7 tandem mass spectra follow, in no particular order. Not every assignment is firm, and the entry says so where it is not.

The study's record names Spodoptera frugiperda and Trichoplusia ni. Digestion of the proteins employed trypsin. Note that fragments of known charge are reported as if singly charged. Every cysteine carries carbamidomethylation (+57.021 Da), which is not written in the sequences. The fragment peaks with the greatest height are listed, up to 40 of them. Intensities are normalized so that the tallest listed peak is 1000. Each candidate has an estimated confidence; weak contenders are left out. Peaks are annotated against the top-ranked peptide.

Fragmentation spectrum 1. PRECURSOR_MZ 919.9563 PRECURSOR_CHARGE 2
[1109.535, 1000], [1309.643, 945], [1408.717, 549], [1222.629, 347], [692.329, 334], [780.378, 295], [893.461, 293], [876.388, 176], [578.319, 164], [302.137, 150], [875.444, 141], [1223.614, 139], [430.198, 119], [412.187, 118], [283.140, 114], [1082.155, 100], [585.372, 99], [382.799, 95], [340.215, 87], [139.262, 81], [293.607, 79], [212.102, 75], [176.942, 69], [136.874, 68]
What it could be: no reliable match

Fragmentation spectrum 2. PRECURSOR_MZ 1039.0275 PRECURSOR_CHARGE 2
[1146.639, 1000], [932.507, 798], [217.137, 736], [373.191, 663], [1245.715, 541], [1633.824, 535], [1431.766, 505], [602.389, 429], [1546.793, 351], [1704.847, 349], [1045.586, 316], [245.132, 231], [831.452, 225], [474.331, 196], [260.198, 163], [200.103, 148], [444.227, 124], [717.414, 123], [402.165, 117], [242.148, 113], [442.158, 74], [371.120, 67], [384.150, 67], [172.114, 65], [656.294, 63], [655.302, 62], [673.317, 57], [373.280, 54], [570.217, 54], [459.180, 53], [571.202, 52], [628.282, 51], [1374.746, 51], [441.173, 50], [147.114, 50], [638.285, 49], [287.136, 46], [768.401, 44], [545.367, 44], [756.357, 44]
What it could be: unknown

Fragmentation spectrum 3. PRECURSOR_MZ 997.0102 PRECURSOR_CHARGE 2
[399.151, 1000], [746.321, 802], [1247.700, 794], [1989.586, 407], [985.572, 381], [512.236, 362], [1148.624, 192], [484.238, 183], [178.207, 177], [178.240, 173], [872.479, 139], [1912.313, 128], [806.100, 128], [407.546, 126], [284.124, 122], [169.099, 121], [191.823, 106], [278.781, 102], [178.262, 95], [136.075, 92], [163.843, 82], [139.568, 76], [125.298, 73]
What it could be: no peptide assigned

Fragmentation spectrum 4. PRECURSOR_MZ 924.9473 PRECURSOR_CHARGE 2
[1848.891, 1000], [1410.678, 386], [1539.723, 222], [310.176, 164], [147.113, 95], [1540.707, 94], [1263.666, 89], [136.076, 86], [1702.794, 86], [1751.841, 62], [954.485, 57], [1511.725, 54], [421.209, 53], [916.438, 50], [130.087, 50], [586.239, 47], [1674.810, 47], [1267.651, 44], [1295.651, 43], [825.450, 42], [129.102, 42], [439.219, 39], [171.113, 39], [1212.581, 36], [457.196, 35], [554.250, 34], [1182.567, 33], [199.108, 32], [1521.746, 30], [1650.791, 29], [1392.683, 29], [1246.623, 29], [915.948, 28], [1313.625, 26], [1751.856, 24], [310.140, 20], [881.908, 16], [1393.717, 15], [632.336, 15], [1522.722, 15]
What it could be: no peptide assigned

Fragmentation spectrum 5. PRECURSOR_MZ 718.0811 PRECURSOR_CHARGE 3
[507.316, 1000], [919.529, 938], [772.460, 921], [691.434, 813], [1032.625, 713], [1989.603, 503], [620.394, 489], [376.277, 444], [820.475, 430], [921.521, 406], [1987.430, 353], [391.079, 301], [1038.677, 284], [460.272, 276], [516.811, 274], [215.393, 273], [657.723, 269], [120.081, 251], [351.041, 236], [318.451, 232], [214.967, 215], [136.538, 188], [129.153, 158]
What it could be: no confident match

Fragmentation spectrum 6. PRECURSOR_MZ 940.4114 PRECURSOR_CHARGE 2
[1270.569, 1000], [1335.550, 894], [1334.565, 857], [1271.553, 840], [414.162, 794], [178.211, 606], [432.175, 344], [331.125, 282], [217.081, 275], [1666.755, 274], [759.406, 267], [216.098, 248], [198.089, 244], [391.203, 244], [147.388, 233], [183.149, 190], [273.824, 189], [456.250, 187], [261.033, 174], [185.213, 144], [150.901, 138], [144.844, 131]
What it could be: no confident match

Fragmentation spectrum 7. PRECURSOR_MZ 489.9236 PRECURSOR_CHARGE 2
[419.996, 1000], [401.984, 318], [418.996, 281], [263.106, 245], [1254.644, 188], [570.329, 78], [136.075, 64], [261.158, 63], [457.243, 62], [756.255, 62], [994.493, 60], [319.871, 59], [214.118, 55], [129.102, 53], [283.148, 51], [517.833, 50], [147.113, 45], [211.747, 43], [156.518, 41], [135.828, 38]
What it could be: unassigned